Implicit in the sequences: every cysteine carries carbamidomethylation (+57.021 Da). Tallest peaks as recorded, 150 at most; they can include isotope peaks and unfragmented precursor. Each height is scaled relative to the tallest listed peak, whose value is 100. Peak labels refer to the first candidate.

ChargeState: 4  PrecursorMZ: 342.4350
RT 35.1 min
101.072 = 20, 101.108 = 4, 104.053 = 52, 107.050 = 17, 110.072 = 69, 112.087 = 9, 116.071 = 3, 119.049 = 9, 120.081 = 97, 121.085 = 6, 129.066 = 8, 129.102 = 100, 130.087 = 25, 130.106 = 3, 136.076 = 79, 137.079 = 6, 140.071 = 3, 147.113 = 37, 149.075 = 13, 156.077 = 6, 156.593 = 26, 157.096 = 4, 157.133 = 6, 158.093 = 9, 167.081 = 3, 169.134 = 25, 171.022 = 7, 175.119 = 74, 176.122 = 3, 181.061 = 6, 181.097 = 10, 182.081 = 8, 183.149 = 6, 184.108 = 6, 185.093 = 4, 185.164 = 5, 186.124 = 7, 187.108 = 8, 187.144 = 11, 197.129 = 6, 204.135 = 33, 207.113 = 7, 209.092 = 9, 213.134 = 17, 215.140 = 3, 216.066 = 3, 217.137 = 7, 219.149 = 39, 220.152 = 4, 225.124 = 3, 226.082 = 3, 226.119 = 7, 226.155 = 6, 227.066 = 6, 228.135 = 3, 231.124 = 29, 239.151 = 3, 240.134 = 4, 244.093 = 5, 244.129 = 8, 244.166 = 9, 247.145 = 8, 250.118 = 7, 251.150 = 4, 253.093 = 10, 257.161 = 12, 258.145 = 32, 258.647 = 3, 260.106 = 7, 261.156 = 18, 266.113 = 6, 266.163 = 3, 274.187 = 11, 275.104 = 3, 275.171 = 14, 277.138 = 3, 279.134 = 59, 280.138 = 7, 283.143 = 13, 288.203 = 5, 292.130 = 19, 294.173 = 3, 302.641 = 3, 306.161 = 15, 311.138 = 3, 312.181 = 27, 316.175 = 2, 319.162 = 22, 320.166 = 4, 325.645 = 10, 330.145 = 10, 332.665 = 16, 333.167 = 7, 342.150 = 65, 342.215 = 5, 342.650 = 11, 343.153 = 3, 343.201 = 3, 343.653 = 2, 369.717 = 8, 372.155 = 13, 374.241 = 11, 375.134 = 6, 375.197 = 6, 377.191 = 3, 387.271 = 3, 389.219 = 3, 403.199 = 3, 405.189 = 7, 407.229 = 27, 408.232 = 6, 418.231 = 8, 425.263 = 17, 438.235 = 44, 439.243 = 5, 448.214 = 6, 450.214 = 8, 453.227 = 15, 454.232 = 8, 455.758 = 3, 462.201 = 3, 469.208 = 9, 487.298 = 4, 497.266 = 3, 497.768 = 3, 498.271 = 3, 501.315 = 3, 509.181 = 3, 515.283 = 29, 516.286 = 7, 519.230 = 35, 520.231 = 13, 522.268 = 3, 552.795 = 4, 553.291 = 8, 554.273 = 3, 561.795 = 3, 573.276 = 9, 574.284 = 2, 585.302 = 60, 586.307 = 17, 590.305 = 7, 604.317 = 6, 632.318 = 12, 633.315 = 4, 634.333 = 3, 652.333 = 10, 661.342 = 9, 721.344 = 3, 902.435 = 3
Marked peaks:
imm Q	101.072
imm K	101.108
imm M	104.053
imm H	110.072
y1-H2O	129.102
y1-NH3	130.087
y1-H2O isotope	130.106
y1	147.113
y2-H2O	186.124
y2-NH3	187.108
y2	204.135
a2	217.137
y5++	258.145
y5++ isotope	258.647
y3	319.162
y3 isotope	320.166
internal MQD	375.134
y4	418.231
y9++	497.768
y9++ isotope	498.271
y5	515.283
y5 isotope	516.286
y10-H2O++	552.795
y10-NH3++	553.291
y10++	561.795
y6-H2O	634.333
Leading candidate: IMQDVKHPVDGK (0.99)
Modified residues: none
Calculated mass: 1365.7075 Da
Precursor mass error: +2.5 ppm
Explained intensity: 26%
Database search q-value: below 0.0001
Protein: Transferrin receptor protein 1 (Tfrc, Q62351)
Species: Mus musculus
Observed mass: 1365.711 Da

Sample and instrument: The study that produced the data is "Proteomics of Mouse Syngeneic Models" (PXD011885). The sample was obtained from Mus musculus. The sample: strain: LLCsr; tumor type: lung cancer; extract: membrane-enriched fraction. The digestion used trypsin. Note that the data were acquired on Q Exactive with HCD fragmentation.